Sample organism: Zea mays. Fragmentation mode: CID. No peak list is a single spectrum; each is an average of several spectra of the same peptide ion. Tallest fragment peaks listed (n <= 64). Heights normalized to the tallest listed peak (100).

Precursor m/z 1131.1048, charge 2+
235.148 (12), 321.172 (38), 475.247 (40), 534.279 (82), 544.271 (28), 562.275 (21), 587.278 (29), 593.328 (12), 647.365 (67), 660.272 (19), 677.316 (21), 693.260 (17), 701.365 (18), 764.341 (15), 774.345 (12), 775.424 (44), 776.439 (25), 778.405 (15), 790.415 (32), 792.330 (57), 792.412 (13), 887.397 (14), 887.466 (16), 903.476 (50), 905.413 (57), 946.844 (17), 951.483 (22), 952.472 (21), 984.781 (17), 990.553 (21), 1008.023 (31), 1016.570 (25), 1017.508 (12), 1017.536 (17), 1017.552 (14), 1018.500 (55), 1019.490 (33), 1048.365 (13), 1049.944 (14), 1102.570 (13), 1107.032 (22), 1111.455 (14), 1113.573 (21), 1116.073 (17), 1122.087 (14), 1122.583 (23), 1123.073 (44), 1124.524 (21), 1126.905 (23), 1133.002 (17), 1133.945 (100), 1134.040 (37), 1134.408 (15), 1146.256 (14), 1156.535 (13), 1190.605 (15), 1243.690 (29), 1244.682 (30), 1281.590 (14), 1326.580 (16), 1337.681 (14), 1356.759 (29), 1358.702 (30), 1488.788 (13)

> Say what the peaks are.
321.172: y3
534.279: y5
647.365: y6
775.424: y7
903.476: y8
1016.570: y9
1243.690: y11
1356.759: y12
951.483: y17++
1008.023: y18++
475.247: b4
562.275: b5
677.316: b6
792.330: b7
905.413: b8
1018.500: b9
1358.702: b12
544.271: b5-H2O
660.272: b6-NH3
887.397: b8-H2O
1113.573: b10-H2O
764.341: a7
1122.087: parent-H2O++
1122.583: parent-NH3++
776.439: y7 isotope
1019.490: b9 isotope
1123.073: parent-NH3++ isotope
1244.682: y11 isotope

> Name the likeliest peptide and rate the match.
VFLDSN[Deamidated]DLLLNLQQLNVSSK
Confidence in the match: high, 99%
Alternatives: none

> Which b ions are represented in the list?
b4, b5, b6, b7, b8, b9 and b12.